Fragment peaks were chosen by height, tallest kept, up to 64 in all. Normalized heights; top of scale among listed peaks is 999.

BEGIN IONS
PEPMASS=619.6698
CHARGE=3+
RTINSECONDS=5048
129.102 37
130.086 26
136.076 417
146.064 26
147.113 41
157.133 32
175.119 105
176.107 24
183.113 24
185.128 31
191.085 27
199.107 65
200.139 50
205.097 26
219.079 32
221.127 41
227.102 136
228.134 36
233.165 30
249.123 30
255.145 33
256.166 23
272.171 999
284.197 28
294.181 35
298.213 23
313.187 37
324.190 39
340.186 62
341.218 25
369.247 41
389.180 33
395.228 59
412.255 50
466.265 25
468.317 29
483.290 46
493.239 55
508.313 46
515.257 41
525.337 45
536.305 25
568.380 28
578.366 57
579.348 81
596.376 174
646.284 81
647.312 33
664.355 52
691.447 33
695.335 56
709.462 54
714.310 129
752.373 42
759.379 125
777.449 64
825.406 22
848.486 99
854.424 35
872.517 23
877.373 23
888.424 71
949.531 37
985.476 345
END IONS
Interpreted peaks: 136.076: imm Y, 157.133: internal-LA-CO, 175.119: y1, 185.128: internal-LA, 199.107: internal-PE-CO, 200.139: a2, 227.102: internal-PE, 228.134: b2, 249.123: y4-H2O++, 255.145: y2-NH3, 256.166: internal-AIA, 272.171: y2, 284.197: internal-VLA, 298.213: internal-LAI, 324.190: b3-NH3, 340.186: internal-PEL, 341.218: b3, 369.247: internal-LAIA, 395.228: b4-NH3, 412.255: b4, 493.239: y8++, 508.313: b5-NH3, 515.257: y4, 525.337: b5, 568.380: a6, 578.366: b6-H2O, 579.348: b6-NH3, 596.376: b6, 691.447: b7-H2O, 709.462: b7, 714.310: internal-PELMQD, 759.379: y6, 872.517: b8, 888.424: y7, 985.476: y8
Peptide: QVLAIALYPELMQDPR, probability 99%
Elemental formula: C84H137N21O24S | Calculated monoisotopic mass: 1855.9866 Da | Cleavages seen: 12 of 15 | Protein match: alanine transaminase (A0A7M7GC84) | Location: 144-159 | Protein's organism: Nasonia vitripennis
Another precursor seems to contribute: MSATFIGNSTAIQELFK, 3+, precursor 619.99. Ions: 147.113: y1, 219.079: b2, 294.181: y2, 536.305: y4, 777.449: y6, 848.486: y7, 949.531: y8

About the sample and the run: Source species: Nasonia vitripennis. The digest was prepared with trypsin. The peptides were measured on Q Exactive HF.